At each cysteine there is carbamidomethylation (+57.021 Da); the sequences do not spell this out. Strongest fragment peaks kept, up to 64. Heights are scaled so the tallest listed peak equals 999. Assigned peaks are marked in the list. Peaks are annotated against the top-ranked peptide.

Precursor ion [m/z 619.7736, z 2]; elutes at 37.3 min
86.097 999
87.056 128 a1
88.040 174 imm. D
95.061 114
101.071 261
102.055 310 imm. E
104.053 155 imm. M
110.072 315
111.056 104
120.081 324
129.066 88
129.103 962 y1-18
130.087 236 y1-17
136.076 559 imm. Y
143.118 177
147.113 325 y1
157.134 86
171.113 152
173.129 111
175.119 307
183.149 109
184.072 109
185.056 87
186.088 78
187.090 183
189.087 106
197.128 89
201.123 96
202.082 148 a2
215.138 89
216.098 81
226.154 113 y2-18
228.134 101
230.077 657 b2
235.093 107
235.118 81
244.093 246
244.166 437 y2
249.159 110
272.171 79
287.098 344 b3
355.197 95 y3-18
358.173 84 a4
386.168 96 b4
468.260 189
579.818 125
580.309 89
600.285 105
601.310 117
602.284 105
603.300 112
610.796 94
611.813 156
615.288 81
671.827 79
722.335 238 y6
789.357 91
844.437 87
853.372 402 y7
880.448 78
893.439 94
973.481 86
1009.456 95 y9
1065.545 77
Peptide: NDGVMGEYEPK
Conf.: confident, 99%
Modified residues: none; Error: +3.3 ppm; Bond coverage: 6 of 10; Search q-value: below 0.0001

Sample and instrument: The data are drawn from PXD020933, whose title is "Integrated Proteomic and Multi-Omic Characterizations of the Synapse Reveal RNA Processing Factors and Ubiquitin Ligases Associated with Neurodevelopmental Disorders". Organisms in this study: Homo sapiens and Mus musculus. PSD fractionation (sucrose/Triton/deoxycholate) or antibody immunoprecipitation from cortex lysate; SDS-PAGE, gel slices trypsin-digested, peptides extracted, stage-tip desalting; nanoLC (EASY-nLC1200) on Q Exactive Plus Orbitrap. Sample conditions: strain: hiPSC-derived induced neurons; material: induced neurons; time: 3 weeks; extract: postsynaptic density fraction. Digested with trypsin. Note that fragmentation was by HCD.